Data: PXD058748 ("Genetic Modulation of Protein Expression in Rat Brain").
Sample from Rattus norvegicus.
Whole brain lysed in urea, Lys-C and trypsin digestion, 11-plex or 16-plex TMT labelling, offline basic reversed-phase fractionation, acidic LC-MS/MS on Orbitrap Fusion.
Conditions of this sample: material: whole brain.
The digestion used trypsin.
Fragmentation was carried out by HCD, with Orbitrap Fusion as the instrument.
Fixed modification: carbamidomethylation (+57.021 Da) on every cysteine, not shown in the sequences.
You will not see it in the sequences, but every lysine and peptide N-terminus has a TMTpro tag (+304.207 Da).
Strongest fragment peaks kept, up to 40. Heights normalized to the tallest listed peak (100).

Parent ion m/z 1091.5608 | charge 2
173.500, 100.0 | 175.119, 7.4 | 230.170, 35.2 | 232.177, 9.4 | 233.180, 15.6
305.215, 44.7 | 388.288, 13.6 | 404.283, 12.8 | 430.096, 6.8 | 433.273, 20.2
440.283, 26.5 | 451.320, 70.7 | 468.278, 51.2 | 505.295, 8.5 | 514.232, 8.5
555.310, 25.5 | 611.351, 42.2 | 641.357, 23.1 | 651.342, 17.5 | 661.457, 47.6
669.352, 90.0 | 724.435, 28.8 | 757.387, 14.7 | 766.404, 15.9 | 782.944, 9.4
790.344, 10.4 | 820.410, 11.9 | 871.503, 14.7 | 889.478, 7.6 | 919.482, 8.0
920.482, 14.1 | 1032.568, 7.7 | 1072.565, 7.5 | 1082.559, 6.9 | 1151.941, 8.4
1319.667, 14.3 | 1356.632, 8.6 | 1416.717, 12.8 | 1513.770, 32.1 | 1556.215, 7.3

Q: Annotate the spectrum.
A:
451.320,y1
611.351,y2
724.435,y3
871.503,y4
1319.667,y8
1416.717,y9
1513.770,y10
757.387,y10++
468.278,b1
555.310,b2
669.352,b3
766.404,b4
651.342,b3-H2O
440.283,a1
641.357,a3
1082.559,parent-H2O++
514.232,PPSMT internal
305.215,tag ion

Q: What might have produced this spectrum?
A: YSNPPSMTEFLCK (99%)

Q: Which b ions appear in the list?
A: b1, b2, b3 and b4.

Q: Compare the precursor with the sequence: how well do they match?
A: Expected m/z 1091.5620; deviation -1.1 ppm.

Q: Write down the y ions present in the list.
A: y1, y2, y3, y4, y8, y9 and y10.